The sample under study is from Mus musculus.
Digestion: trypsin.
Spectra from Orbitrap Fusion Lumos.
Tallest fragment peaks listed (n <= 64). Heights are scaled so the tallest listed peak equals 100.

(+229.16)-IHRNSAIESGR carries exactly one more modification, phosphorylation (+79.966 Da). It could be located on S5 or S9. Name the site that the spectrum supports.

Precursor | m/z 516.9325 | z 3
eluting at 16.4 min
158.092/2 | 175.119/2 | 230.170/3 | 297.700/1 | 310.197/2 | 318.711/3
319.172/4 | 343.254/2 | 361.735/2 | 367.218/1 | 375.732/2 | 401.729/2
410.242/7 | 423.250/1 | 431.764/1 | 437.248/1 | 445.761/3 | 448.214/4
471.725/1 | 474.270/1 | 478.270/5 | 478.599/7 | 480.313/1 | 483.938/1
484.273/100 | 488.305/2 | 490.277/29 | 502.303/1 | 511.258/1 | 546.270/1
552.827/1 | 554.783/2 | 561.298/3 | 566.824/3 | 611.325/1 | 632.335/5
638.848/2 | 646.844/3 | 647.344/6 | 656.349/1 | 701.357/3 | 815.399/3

It is S5, and not S9, that fits y(3) at 319.172, y(4) at 448.214 and y(6) at 632.335. The modification is on S5: (+229.16)-IHRNS(+79.97)AIESGR.

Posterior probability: 0.99
Assignments:
y(1)-NH3	158.092
y(1)	175.119
whole tag	230.170
b(3)-NH3++	310.197
b(3)++	318.711
y(3)	319.172
b(1)	343.254
b(4)-NH3++	367.218
b(4)++	375.732
b(5)-H3PO4++	410.242
b(6)-H3PO4++	445.761
y(4)	448.214
b(2)	480.313
p-H3PO4+++	484.273
b(7)-H3PO4++	502.303
p-NH3+++	511.258
y(10)-H3PO4++	554.783
y(5)	561.298
b(8)-H3PO4++	566.824
y(6)	632.335
b(10)-H3PO4++	638.848
y(7)-H3PO4	701.357
y(8)-H3PO4	815.399